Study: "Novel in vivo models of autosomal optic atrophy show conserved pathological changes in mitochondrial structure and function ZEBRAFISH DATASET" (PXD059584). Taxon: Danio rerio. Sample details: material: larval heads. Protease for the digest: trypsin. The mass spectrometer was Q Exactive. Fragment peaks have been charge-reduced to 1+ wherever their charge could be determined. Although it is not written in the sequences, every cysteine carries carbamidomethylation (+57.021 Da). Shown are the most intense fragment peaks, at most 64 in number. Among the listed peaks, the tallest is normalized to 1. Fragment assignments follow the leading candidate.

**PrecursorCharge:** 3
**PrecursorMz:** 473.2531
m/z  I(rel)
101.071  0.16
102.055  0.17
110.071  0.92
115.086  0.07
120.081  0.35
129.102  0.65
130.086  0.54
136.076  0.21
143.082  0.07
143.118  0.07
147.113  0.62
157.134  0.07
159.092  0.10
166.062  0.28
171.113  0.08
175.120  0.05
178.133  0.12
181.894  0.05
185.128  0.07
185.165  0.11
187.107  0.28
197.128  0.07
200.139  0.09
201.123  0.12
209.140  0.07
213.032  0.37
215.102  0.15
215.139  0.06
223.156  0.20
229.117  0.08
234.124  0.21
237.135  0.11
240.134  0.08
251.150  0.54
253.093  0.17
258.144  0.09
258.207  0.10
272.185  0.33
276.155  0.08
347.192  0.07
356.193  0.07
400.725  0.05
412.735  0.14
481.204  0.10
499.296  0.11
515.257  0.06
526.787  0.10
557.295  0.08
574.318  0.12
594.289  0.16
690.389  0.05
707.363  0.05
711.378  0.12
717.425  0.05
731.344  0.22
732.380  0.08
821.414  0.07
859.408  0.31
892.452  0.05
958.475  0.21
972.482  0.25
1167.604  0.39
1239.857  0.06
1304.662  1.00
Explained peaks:
mz,ion
101.07,immonium Q
102.06,immonium E
110.07,immonium H
129.10,y1-H2O
130.09,y1-NH3
143.12,internal-VA-CO
147.11,y1
171.11,internal-VA
187.11,internal-DV-CO
201.12,internal-VE-CO
215.10,internal-DV
223.16,a2
229.12,internal-VE
251.15,b2
253.09,internal-HD
258.14,y2-H2O
276.16,y2
347.19,y3
356.19,y6(2+)
412.74,y7(2+)
481.20,internal-HDVE
526.79,y9(2+)
557.30,y5-NH3
574.32,y5
594.29,b5
711.38,y6
972.48,b8
1167.60,y10
1304.66,y11
Peptide: LHDVELHQVAEK (0.99)
Mods: none
Precursor error: +0.9 ppm
Residues whose order the peaks leave open: V4-E5